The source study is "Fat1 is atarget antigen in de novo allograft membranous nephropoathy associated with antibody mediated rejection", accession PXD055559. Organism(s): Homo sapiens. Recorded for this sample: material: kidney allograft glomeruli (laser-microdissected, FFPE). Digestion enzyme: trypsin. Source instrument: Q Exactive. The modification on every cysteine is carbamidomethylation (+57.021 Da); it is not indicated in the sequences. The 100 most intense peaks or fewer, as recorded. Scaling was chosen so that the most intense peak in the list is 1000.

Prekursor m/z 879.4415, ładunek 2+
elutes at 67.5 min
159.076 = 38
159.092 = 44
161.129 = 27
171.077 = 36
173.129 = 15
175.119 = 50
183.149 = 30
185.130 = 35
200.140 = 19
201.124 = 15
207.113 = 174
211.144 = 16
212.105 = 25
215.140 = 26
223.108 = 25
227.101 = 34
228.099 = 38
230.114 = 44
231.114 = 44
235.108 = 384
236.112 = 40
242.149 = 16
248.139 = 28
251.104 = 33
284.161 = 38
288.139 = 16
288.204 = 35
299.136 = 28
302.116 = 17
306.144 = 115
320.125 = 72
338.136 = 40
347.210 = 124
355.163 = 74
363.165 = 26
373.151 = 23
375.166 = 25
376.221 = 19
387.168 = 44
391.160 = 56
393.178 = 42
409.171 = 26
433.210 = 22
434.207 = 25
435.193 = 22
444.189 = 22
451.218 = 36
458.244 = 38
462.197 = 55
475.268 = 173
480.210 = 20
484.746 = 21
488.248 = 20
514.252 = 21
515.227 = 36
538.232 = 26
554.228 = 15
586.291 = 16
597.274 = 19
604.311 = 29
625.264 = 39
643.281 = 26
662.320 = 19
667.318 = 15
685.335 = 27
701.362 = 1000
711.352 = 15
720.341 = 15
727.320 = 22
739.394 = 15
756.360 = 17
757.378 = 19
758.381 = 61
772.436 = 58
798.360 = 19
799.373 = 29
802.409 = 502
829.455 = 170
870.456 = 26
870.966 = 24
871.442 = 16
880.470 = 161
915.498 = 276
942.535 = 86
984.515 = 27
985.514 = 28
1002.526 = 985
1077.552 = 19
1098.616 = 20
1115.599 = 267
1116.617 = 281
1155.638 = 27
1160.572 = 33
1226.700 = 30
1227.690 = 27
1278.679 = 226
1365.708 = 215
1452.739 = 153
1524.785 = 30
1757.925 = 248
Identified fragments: -
Peptide call: no reliable match